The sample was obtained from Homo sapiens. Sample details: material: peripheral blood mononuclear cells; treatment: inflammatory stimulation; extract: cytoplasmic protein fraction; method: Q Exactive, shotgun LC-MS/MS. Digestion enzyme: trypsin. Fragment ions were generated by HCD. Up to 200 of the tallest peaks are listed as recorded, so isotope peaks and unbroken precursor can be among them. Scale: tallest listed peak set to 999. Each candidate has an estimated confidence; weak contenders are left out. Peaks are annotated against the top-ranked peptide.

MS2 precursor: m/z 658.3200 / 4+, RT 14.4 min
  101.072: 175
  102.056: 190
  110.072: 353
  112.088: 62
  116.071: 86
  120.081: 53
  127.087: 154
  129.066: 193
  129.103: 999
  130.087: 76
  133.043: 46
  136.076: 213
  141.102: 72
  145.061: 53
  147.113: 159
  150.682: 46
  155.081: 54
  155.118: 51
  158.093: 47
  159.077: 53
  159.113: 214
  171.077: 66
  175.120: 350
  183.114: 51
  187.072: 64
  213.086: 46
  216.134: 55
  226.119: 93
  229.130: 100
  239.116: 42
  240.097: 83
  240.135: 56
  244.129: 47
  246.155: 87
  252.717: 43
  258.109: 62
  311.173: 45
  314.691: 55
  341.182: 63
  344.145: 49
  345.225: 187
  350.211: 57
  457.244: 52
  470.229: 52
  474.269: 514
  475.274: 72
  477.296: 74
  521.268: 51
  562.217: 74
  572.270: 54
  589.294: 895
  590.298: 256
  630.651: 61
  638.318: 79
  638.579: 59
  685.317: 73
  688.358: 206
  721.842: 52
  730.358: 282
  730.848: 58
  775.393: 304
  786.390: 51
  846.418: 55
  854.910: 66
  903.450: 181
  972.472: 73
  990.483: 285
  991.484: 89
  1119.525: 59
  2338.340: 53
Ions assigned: y5 at 589.29, y4 at 474.27, y1 at 175.12, y7 at 775.39, y10 at 990.48, y14^2 at 730.36, y5+i at 590.30, y6 at 688.36, int(AG) at 129.07, imm(E) at 102.06, y3 at 345.23, y9 at 903.45, imm(Q) at 101.07, int(GP-CO) at 127.09, y2-NH3 at 229.13, y10+i at 991.48, y2 at 246.16, int(EQ-H2O) at 240.10, y10-H2O at 972.47, y4+i at 475.27, b17-H2O^2 at 854.91, int(GE) at 187.07, int(PDK) at 341.18, int(EQ) at 258.11, imm(R-NH3) at 112.09, y11 at 1119.53, y8 at 846.42, b2 at 216.13, y5-NH3 at 572.27, int(GP) at 155.08, int(SG) at 145.06, int(SA) at 159.08, b10^2 at 457.24, y14-NH3^2 at 721.84, b11^2 at 521.27, int(VDE) at 344.15, y1-NH3 at 158.09, int(DK) at 244.13, int(PD) at 213.09
ID: KSKGPSAAGEQEPDKESGASVDEVAR selected as M+1
Certainty: medium, 75%
Could also be: KSKGPSAAGEQ[Deamidated]EPDKESGASVDEVAR (very low, 10%)
The extra dalton could be deamidation or an isotope peak.
From protein: Methionine aminopeptidase 2 (METAP2, P50579)
Species: Homo sapiens